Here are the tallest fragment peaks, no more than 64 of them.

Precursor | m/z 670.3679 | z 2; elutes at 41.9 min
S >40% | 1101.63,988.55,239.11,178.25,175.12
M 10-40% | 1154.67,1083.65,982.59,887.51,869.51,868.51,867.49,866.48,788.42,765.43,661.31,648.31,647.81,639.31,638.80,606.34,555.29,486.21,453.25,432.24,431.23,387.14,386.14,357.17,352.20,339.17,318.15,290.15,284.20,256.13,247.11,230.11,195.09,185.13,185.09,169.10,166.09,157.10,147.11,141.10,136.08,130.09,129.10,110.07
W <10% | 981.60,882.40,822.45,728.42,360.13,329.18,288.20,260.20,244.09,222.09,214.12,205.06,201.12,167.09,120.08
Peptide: THITVSENLGLR
Probability correct: 0.99
Precursor error: -3.2 ppm
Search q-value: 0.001
Precursor neutral mass: 1338.721 Da
Ions assigned: 988.55 y9 | 239.11 b2 | 1101.63 y10 | 175.12 y1 | 352.20 b3 | 110.07 imm(H) | 788.42 y7 | 887.51 y8 | 284.20 internal LGL | 453.25 b4 | 288.20 y2

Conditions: The sample was sourced from Moorella thermoacetica ATCC 39073. Peptides were generated by digestion with trypsin. Fragment spectra were generated by HCD and measured on Orbitrap Fusion Lumos.